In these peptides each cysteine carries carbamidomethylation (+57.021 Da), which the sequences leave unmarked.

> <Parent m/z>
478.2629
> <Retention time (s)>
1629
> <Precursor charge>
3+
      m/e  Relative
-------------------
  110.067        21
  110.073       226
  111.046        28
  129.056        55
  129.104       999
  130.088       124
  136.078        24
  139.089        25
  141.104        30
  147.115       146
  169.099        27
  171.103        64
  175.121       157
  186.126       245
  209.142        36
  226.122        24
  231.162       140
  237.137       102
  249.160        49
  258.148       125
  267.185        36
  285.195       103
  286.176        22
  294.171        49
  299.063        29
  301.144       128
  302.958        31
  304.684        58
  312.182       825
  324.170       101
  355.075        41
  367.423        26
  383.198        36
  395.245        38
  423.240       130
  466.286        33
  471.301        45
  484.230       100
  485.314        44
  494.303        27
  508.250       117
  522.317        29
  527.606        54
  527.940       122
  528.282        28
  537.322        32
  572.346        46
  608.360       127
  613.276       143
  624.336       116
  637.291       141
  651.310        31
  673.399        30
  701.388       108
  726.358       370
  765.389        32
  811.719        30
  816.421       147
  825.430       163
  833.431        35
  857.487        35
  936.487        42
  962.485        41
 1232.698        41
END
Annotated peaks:
mz,ion
110.073,Imm-H
169.099,b2-17
175.121,y1
186.126,b2
209.142,int. VH-28
237.137,int. VH
267.185,b3-18
285.195,b3
294.171,y2-18
304.684,b6^2
312.182,y2
324.170,int. SVH
423.240,int. VSVH
471.301,b5
484.230,y4
608.360,b6
613.276,y5
624.336,y11^2
726.358,y6
825.430,y7
962.485,y8
Shortlist: {"GKVSVHVIEGDHR": 0.99}
Calculated monoisotopic mass: 1431.7583 Da; Explained intensity: 48%; Bond coverage: 9 of 12; From protein: Fatty acid synthase (FASN, P49327); Observed mass: 1431.767 Da; Order taken from the database: G1-K2, S4-V5, G10-D11

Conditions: The sample was prepared from Homo sapiens. Ions fragmented via HCD.